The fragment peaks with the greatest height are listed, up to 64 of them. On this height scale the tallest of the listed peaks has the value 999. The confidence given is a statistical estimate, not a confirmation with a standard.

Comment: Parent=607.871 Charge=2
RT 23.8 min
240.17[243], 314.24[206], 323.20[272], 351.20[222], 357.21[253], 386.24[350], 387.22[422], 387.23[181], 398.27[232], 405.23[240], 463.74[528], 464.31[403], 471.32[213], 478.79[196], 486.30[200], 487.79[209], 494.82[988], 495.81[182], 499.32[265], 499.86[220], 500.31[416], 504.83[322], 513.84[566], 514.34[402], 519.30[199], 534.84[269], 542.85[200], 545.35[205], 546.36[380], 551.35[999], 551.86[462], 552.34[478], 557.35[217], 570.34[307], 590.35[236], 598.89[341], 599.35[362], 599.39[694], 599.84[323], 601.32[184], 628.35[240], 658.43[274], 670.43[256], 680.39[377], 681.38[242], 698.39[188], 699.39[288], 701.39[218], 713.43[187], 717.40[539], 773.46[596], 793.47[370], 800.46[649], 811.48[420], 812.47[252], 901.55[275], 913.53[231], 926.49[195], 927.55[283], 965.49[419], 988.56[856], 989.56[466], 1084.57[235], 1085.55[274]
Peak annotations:
ion	m/z
y5	545.35
y6 +I	658.43
y7 +D	773.46
y7++	387.22
y8 +K	901.55
y9 +S	988.56
y9++	494.82
y10++ +L	551.35
b3 +LLS	314.24
b5 +KD	557.35
b6 +I	670.43
b8 +KE	927.55
y10-NH3	1084.57
precursor-H2O++	598.89
y9 isotope	989.56
Candidate peptides:
1) LLSKDIKEVGL - 0.99
PTMs: none
Formula: C55H99N13O17
Calculated mass: 1213.7282 Da
Backbone bonds with an ion: 7 of 10
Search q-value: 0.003
Protein match: Synemin (SYNM, O15061)
Neutral mass: 1213.727 Da
Order not shown by the fragments: K7-E8, V9-L11

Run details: Species: Homo sapiens. Retina homogenised, reduced/alkylated, in-solution digestion with trypsin, chymotrypsin or LysC+AspN; Evosep One C18 (30 samples/day), timsTOF Pro 2, positive mode dda-PASEF. Experimental condition: material: neural retina; clinical group: healthy (no visual impairment). Protein cleavage by chymotrypsin. What were the spectra measured on? timsTOF Pro 2. Fragment masses are of low resolution, good to about 0.5 m/z.